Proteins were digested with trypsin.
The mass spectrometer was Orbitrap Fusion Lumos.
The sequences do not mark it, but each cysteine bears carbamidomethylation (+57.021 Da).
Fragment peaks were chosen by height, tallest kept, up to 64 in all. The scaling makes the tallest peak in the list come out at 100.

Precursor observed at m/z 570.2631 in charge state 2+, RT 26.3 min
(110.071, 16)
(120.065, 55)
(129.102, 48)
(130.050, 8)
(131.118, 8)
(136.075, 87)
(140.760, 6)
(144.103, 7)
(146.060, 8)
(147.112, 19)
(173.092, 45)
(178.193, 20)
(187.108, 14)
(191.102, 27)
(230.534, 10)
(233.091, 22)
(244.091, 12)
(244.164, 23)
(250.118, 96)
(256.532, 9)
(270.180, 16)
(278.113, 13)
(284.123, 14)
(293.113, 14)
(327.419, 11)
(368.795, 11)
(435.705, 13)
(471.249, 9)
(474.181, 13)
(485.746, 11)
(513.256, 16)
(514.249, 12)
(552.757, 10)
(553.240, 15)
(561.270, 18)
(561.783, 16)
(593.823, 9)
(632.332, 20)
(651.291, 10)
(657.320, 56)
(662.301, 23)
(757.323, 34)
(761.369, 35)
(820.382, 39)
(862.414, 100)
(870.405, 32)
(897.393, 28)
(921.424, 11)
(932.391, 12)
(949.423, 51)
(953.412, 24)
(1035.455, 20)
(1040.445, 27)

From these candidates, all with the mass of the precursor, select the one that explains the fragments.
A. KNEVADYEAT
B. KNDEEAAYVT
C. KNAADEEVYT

Which one? A, KNEVADYEAT.

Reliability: confident, 99%
Matched peaks: 120.065: y1+; 136.075: imm Y; 173.092: y2-H2O+; 191.102: y2+; 657.320: b6+; 820.382: b7+; 921.424: a8+; 932.391: b8-NH3+; 949.423: b8+